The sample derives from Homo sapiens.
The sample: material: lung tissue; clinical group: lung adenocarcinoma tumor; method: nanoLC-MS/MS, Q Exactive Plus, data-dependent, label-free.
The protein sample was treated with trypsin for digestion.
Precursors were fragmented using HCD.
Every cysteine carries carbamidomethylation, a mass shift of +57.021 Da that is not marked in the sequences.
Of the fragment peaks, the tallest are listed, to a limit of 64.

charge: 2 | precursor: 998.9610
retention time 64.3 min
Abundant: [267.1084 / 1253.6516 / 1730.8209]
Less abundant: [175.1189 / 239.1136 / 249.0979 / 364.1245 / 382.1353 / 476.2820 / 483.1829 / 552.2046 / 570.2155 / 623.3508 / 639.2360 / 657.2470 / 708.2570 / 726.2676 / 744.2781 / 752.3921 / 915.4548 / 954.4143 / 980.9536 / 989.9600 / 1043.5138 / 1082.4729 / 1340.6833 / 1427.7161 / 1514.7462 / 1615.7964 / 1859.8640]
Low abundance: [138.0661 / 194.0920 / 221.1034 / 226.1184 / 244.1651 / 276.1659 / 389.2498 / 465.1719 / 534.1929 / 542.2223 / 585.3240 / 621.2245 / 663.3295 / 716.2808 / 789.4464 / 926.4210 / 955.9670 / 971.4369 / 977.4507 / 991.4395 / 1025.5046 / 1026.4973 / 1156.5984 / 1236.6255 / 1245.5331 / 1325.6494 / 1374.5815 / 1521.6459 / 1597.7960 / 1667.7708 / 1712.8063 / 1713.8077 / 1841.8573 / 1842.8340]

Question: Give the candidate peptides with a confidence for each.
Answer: HEN[Deamidated]TSSSPIQYEFSLTR (almost certain, 99%)

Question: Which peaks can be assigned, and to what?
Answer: 175.1189: y1 | 276.1659: y2 | 389.2498: y3 | 476.2820: y4 | 623.3508: y5 | 752.3921: y6 | 915.4548: y7 | 1043.5138: y8 | 1156.5984: y9 | 1253.6516: y10 | 1340.6833: y11 | 1427.7161: y12 | 1514.7462: y13 | 1615.7964: y14 | 1730.8209: y15 | 1859.8640: y16 | 267.1084: b2 | 382.1353: b3 | 483.1829: b4 | 570.2155: b5 | 657.2470: b6 | 744.2781: b7 | 954.4143: b9 | 1082.4729: b10 | 1245.5331: b11 | 1374.5815: b12 | 1521.6459: b13 | 1025.5046: y8-H2O | 1026.4973: y8-NH3 | 1236.6255: y10-NH3 | 1597.7960: y14-H2O | 1712.8063: y15-H2O | 1713.8077: y15-NH3 | 1841.8573: y16-H2O | 1842.8340: y16-NH3 | 249.0979: b2-H2O | 364.1245: b3-H2O | 465.1719: b4-H2O | 552.2046: b5-H2O | 639.2360: b6-H2O | 726.2676: b7-H2O | 239.1136: a2 | 542.2223: a5 | 716.2808: a7 | 926.4210: a9 | 989.9600: precursor-H2O++

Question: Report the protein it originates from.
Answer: Thy-1 membrane glycoprotein (THY1, P04216), residues 40 to 56.

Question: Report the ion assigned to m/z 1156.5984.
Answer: For m/z 1156.5984, the assignment is y9: the last 9 residues (IQYEFSLTR), charge 1+.

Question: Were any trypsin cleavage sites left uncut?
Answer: It has none.

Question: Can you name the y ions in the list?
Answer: y1, y2, y3, y4, y5, y6, y7, y8, y9, y10, y11, y12, y13, y14, y15 and y16.